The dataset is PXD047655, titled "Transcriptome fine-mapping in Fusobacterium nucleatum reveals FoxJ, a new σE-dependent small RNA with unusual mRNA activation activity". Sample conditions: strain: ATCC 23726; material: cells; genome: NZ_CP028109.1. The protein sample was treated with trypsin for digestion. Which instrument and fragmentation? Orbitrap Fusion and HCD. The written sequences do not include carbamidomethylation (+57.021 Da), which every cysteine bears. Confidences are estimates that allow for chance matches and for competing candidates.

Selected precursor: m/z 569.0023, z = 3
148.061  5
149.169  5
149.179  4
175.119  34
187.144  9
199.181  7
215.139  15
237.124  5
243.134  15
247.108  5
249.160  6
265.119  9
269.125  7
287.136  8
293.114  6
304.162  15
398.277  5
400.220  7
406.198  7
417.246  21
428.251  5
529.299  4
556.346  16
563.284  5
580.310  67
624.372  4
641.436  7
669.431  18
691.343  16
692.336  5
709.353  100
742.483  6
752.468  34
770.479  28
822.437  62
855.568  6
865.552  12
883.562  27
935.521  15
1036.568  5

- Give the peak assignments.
  175.119 [y(1)] | 304.162 [y(2)] | 417.246 [y(3)] | 580.310 [y(4)] | 709.353 [y(5)] | 822.437 [y(6)] | 935.521 [y(7)] | 1036.568 [y(8)] | 398.277 [b(4)] | 556.346 [b(6)] | 669.431 [b(7)] | 770.479 [b(8)] | 883.562 [b(9)] | 287.136 [y(2)-NH3] | 400.220 [y(3)-NH3] | 563.284 [y(4)-NH3] | 691.343 [y(5)-H2O] | 752.468 [b(8)-H2O] | 865.552 [b(9)-H2O] | 641.436 [a(7)] | 742.483 [a(8)] | 855.568 [a(9)] | 187.144 [internal-LT-CO] | 215.139 [internal-LT] | 243.134 [internal-IE] | 265.119 [internal-EY-CO] | 293.114 [internal-EY] | 406.198 [internal-IEY]

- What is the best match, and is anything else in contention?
  KLGVTGLTLIEYLER
Confidence: confident, 99%